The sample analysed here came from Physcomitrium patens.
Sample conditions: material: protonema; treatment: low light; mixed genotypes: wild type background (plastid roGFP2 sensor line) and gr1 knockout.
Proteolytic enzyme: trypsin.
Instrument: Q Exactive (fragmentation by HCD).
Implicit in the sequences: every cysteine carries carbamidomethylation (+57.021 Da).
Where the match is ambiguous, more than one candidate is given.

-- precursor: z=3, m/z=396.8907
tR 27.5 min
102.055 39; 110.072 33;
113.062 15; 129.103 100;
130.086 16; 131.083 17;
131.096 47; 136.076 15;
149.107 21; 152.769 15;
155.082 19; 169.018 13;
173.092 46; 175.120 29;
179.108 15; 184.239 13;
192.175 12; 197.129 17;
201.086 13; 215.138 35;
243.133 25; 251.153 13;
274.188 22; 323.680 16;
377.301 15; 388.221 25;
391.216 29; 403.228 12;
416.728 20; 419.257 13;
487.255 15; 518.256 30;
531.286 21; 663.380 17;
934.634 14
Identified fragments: 175.120: y1, 274.188: y2, 403.228: y3, 518.256: y4, 323.680: y5(2+), 416.728: y7(2+), 179.108: b3(2+), 391.216: parent-17(3+), 102.055: Imm-E
ID: KVESVKDEVR
Confidence in the match: firm, 99%
Elemental formula: C50H89N15O18
Calculated mass: 1187.6510 Da
Intensity explained: 26%
Bond coverage: 6 of 9
Source protein: phenylalanine--tRNA ligase (LOC112276212, A9TXE7)
Position in protein: 124-133
Species: Physcomitrium patens